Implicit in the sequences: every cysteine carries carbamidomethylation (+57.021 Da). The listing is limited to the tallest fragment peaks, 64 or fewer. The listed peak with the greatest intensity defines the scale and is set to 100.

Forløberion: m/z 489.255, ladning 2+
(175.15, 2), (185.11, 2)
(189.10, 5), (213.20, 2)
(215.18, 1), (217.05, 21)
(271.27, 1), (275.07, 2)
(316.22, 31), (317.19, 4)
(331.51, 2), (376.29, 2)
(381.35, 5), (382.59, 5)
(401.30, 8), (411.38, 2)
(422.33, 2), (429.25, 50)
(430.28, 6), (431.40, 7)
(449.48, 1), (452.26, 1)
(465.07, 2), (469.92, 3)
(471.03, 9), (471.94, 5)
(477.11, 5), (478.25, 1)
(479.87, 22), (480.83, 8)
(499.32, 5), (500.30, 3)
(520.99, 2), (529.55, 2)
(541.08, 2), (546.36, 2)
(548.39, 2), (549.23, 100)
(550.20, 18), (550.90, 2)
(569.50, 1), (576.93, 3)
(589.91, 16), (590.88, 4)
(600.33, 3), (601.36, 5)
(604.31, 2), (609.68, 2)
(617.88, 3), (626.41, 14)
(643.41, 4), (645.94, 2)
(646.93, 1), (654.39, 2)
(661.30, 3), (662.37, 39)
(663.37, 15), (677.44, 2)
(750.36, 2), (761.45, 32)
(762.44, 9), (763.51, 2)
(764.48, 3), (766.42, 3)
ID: SEVLPYNR, probability 95%
PTMs: none | Elemental formula: C43H68N12O14 | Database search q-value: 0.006 | Residues the ladder does not order: S1-E2, P5-R8
Fragment matches: y4 (549.23) | y5 (662.37) | y6 (761.45) | y6 2+ (381.35) | b2 (217.05) | b3 (316.22) | b4 (429.25) | a2 (189.10) | b4 isotope (430.28) | y4 isotope (550.20) | y5 isotope (663.37) | y6 isotope (762.44)

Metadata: Species sampled: Magallana gigas. Gill mitochondria isolated; total proteins separated by 1D PAGE and in-gel trypsin digested (LTQ Orbitrap Classic), or phosphoproteins enriched with Pro-Q Diamond, short 1D PAGE cleanup, in-gel digestion, StageTips; C18 nanoLC, data-dependent CID MS/MS on LTQ Orbitrap Velos. Recorded for this sample: material: gill mitochondria; extract: phosphoprotein-enriched mitochondrial proteins. Digested with trypsin. Expect fragment mass errors of up to 0.5 m/z.